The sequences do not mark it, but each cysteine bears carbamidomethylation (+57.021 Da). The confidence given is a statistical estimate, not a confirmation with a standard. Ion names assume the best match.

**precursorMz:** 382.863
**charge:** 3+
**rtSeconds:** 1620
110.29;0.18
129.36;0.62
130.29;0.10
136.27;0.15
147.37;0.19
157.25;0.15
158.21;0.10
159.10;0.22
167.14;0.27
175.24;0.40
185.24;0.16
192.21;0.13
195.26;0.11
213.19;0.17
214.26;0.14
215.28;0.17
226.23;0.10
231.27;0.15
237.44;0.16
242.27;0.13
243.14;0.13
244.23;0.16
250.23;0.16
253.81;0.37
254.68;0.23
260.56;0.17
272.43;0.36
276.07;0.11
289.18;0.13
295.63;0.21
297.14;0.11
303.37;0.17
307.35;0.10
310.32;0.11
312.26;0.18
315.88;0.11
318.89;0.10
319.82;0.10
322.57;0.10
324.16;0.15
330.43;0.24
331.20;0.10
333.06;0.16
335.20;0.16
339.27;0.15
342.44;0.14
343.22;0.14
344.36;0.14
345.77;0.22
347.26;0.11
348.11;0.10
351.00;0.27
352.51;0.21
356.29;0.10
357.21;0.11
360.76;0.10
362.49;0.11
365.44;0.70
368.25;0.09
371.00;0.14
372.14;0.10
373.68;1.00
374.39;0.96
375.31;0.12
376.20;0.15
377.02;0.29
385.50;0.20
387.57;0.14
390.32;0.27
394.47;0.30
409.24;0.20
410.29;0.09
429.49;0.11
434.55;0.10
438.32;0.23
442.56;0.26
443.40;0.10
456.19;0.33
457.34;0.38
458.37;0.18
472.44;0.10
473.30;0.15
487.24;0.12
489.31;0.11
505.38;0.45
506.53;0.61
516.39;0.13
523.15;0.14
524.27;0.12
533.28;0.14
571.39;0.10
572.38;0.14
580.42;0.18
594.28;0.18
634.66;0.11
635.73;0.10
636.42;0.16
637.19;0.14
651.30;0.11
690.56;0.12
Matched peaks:
175.24  y1
457.34  y5
594.28  y6
272.43  b2
456.19  b4
374.39  b7++
365.44  b7-H2O++
129.36  a1
438.32  y9++ or b4-H2O
110.29  imm. H
Sequence: RDPSPHGGPAR (prob. 0.65); or none of these (prob. 0.35)

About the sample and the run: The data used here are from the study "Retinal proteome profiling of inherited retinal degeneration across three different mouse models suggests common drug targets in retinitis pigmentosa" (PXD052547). The material is from Mus musculus. The study profiles the retinal proteome of three inherited retinal degeneration mouse models (rd10, RhoP23H/WT and Rpe65 knockout) against age- and sex-matched wild-type mice to find shared disease pathways and drug targets in retinitis pigmentosa. Cohorts were raised at two institutions and measured in three facilities with data-dependent or data-independent acquisition. The runs here are P23H heterozygous retinas from one data-dependent acquisition cohort. Sample details: material: retina; genotype: RhoP23H/WT heterozygous; health: retinitis pigmentosa model (autosomal dominant). Enzyme: trypsin. Tandem mass spectra were obtained on Orbitrap Fusion Lumos by means of HCD fragmentation. Expect fragment mass errors of up to 0.5 m/z.